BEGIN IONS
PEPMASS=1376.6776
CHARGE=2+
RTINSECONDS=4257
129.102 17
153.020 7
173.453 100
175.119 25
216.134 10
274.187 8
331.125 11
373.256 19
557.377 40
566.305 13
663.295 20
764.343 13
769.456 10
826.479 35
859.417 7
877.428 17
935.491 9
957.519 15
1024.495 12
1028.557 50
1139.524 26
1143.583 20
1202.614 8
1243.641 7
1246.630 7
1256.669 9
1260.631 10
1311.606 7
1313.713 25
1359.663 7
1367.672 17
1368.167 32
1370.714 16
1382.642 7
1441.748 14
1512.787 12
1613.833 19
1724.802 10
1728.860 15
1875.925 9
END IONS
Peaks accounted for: y1 = 175.119, y2 = 274.187, y3 = 373.256, y5 = 557.377, y7 = 769.456, y8 = 826.479, y9 = 957.519, y10 = 1028.557, y11 = 1143.583, y12 = 1256.669, y13 = 1370.714, y14 = 1441.748, y15 = 1512.787, y16 = 1613.833, y17 = 1728.860, y18 = 1875.925, y23++ = 1202.614, b7 = 663.295, b8 = 764.343, b9 = 877.428, b10 = 1024.495, b11 = 1139.524, b13 = 1311.606, b14 = 1382.642, b17 = 1724.802, b4-H2O = 331.125, b9-H2O = 859.417, p-H2O++ = 1367.672, p-NH3++ = 1368.167, SK internal = 216.134
Leading candidate: SSSSKGETLFDTAANLDAMGPDAIVVR
Match confidence: near certain, 99%
Also possible: none found
Modified residues: none | Intensity explained: 72% | Neutral mass: 2751.341 Da | Order not fixed by the main ion series: K5-E7, P21-D22, A23-I24

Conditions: Species listed for the study: Sulfurospirillum multivorans and Sulfurospirillum cavolei NBRC 109482. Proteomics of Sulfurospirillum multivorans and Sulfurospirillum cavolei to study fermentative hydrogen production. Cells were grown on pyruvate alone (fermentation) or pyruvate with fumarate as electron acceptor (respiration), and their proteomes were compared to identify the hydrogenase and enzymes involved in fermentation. Experimental condition: material: cells; extract: crude extract, short SDS gel cleanup. Cleaved with trypsin. Which instrument and fragmentation? Orbitrap Fusion and HCD.